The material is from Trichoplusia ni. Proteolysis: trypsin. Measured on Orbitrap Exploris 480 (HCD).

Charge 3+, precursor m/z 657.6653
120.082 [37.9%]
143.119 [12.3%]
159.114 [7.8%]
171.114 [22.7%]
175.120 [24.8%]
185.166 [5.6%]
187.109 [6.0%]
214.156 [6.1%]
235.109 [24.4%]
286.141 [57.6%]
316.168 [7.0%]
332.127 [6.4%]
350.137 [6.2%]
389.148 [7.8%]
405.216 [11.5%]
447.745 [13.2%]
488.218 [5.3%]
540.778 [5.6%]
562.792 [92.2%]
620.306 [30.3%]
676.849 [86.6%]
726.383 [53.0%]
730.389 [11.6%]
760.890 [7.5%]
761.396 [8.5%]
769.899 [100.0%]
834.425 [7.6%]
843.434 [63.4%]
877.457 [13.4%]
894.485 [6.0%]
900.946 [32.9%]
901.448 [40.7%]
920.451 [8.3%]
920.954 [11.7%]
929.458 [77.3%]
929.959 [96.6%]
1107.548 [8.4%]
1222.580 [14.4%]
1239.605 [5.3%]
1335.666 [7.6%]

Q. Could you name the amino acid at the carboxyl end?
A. Arginine, symbol R.

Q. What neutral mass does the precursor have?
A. By the relation M = (m/z − 1.00728) × 3, M is 1969.974 Da.

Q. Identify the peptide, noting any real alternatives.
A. LGDFSVIDTEFSSIRER
ID confidence: 99%

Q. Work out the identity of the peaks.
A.
120.082 → imm(F)
143.119 → a2
159.114 → SV-CO internal
171.114 → b2
175.120 → y1
187.109 → SV internal
235.109 → FS internal
286.141 → b3
332.127 → DFS-H2O internal
350.137 → DFS internal
447.745 → y7++
562.792 → y9++
620.306 → y10++
676.849 → y11++
726.383 → y12++
730.389 → y6-NH3
760.890 → y13-H2O++
761.396 → y13-H2O++ isotope
769.899 → y13++
834.425 → b15++
843.434 → y14++
877.457 → y7-NH3
894.485 → y7
900.946 → y15++
901.448 → y15++ isotope
920.451 → y16-H2O++
920.954 → y16-NH3++
929.458 → y16++
929.959 → y16++ isotope
1107.548 → y9-NH3
1222.580 → y10-NH3
1239.605 → y10
1335.666 → y11-NH3

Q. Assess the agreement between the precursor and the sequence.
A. From the calculated m/z, 657.6654, an error of -0.2 ppm follows.

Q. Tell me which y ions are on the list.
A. y1, y7, y9, y10, y11, y12, y13, y14, y15 and y16.

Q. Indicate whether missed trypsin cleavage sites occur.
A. The missed-cleavage count is 1, with no cut after R15.

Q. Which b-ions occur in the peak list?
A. b2, b3 and b15.